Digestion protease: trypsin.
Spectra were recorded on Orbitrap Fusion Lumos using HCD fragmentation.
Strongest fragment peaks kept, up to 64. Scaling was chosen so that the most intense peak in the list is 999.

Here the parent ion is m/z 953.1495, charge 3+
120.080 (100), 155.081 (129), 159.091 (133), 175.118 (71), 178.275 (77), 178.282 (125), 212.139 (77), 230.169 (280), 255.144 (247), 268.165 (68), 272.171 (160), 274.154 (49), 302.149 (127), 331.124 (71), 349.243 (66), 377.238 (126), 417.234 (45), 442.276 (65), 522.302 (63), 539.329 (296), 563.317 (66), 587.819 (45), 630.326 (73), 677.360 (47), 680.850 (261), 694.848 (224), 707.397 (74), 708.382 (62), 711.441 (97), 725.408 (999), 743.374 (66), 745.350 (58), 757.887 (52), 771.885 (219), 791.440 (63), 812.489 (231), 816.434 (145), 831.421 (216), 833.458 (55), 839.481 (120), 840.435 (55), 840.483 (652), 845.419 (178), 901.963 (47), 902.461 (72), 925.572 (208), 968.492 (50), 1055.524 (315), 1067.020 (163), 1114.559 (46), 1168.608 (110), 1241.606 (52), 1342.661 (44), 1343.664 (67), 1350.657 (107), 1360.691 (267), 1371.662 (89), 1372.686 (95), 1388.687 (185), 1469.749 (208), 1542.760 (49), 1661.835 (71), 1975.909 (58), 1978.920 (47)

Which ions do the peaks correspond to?
175.118: y1 +R | 272.171: y2 +P | 442.276: y4 +GL | 539.329: y5 +P | 725.408: y6 +W | 840.435: y7 +D | 968.492: y8 +Q | 1055.524: y9 +S | 1168.608: y10 +I | 1372.686: y12 +GF | 1469.749: y13 +P | 377.238: b1 +(tmt)-F | 563.317: b2 +W | 677.360: b3 +N | 833.458: b4 +R | 417.234: b4^2 | 630.326: b10^2 | 1388.687: b11 +E | 694.848: b11^2 | 743.374: b12^2 +P | 1542.760: b13 +G | 771.885: b13^2 | 845.419: b14^2 +F | 901.963: b15^2 +I | 1067.020: b18^2 +SQD | 255.144: y2-NH3 | 522.302: y5-NH3 | 708.382: y6-NH3 | 816.434: b4-NH3 | 1114.559: b8-NH3 | 1371.662: b11-NH3 | 349.243: a1 | 1360.691: a11 | 155.081: PG internal | 268.165: PGL internal | 302.149: PGF internal | 331.124: SQD internal | 120.080: imm(F) | 159.091: imm(W) | 230.169: whole tag | 902.461: b15^2 iso1

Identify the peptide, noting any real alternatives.
(tmt)-FWNRPSGGAGEPGFISQDWPGLPR (confident, 99%)

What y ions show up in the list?
y1, y2, y4, y5, y6, y7, y8, y9, y10, y12 and y13.